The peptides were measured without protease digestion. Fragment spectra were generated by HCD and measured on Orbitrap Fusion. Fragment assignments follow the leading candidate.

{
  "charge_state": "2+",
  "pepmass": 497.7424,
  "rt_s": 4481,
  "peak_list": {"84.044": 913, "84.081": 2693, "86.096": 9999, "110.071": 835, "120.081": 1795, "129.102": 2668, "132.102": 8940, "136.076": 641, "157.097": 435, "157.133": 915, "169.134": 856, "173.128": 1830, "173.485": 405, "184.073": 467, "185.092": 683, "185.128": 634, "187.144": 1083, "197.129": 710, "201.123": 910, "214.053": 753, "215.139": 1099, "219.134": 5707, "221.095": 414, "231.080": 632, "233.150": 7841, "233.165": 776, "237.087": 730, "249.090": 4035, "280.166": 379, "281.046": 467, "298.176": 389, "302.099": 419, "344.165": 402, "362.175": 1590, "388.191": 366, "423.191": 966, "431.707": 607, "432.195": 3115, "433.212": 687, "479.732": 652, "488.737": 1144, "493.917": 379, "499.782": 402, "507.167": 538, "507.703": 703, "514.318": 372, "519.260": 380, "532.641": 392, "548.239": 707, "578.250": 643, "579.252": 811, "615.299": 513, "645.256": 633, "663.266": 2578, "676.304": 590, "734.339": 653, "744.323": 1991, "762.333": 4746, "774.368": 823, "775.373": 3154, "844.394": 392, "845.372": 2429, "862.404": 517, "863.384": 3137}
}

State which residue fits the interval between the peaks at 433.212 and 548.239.
With a residue mass of 115.027, aspartate (D) matches the gap of 115.027.

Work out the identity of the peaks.
132.10	y1
233.15	y2
249.09	b2
362.18	b3
433.21	b4
548.24	b5
663.27	b6
762.33	b7
863.38	b8
215.14	y2-H2O
615.30	y6-H2O
185.09	b2-CH4SO
231.08	b2-H2O
298.18	b3-CH4SO
344.17	b3-H2O
645.26	b6-H2O
744.32	b7-H2O
845.37	b8-H2O
221.10	a2
734.34	a7
488.74	prec-H2O(2+)
157.13	internal-LA-CO
173.13	internal-VT-CO
185.13	internal-LA
201.12	internal-VT
302.10	internal-ADD
86.10	immonium L/I

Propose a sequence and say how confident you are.
- M(ox)TLADDVTL (0.99)